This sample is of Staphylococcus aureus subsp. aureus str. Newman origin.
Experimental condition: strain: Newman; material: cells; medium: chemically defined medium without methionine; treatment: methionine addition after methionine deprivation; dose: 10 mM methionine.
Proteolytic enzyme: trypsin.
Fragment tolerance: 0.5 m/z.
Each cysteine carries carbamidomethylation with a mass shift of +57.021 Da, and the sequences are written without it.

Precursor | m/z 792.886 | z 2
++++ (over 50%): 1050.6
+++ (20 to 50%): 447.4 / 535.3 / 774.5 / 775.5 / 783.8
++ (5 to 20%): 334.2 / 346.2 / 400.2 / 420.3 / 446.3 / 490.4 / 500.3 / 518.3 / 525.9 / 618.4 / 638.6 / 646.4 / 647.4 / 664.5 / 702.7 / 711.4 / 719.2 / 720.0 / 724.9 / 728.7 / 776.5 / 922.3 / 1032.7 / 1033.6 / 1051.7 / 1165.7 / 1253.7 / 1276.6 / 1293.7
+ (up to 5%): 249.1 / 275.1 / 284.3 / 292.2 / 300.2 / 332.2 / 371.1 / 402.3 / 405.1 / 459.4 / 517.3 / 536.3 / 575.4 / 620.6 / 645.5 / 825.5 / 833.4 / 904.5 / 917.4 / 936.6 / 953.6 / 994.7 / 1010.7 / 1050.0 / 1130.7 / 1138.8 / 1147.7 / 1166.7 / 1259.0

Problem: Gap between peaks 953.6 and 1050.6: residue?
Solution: Between the peaks lies a gap of 97.0, matching proline (P), for which the residue mass is 97.1.

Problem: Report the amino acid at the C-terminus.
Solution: Lysine, K.

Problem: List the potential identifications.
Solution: YKQDPQSYKDNAK
Estimated confidence: almost certain
Alternative assignments: none found

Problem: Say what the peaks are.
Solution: 292.2 (b_2); 332.2 (y_3); 402.3 (b_3-H2O); 420.3 (b_3); 447.4 (y_4); 517.3 (b_4-H2O); 518.3 (b_4-NH3); 525.9 (y_9++); 535.3 (b_4); 536.3 (b_4 isotope); 575.4 (y_5); 638.6 (y_11-H2O++); 720.0 (b_12++); 783.8 (p-H2O++); 825.5 (y_7); 936.6 (y_8-NH3); 953.6 (y_8); 1010.7 (b_8); 1032.7 (y_9-H2O); 1050.6 (y_9); 1051.7 (y_9 isotope); 1138.8 (b_9); 1147.7 (y_10-H2O); 1165.7 (y_10); 1166.7 (y_10 isotope); 1253.7 (b_10); 1276.6 (y_11-NH3); 1293.7 (y_11)

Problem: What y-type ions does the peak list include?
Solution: y3, y4, y5, y7, y8, y9, y10 and y11.

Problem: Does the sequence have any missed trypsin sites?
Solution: 2, namely after K2 and K9.